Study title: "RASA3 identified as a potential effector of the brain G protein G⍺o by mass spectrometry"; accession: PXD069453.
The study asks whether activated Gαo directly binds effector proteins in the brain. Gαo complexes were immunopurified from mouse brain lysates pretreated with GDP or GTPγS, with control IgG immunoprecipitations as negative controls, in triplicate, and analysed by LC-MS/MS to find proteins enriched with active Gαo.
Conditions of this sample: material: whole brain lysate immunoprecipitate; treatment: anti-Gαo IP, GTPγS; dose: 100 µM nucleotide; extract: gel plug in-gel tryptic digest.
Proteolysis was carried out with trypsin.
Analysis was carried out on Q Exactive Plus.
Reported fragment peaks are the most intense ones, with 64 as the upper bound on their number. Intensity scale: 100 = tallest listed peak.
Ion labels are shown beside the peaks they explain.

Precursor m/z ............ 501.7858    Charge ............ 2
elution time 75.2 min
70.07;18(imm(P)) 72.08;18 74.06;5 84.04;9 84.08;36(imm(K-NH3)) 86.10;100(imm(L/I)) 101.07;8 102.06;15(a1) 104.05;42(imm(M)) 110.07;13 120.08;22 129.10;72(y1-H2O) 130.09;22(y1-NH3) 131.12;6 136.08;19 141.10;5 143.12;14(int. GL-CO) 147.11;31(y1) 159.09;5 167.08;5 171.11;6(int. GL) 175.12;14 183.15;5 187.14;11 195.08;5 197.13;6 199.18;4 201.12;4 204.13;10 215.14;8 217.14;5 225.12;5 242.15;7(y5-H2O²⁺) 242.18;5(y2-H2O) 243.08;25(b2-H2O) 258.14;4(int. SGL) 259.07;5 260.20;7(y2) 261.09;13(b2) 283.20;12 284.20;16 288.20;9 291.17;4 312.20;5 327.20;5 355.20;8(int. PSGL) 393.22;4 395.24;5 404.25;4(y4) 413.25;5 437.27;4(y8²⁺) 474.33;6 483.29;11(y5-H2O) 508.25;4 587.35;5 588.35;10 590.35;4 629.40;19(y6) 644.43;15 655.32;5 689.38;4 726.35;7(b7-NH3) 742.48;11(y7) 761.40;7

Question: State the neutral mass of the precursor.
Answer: From (m/z − 1.00728) × 2 we get 1001.557 Da.

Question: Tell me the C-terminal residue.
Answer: K, lysine.

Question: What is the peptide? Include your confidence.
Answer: [Acetyl]-SMLKPSGLK, 99%

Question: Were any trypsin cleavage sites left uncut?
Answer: Missed cleavages: none.

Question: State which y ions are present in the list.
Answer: y1, y2, y4, y6, y7 and y8.

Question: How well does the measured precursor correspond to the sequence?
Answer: Since the calculated m/z is 501.7863, the error works out to -0.9 ppm.

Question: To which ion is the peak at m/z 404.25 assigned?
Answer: The signal at m/z 404.25 corresponds to y4, namely the last 4 residues (SGLK), charge 1+.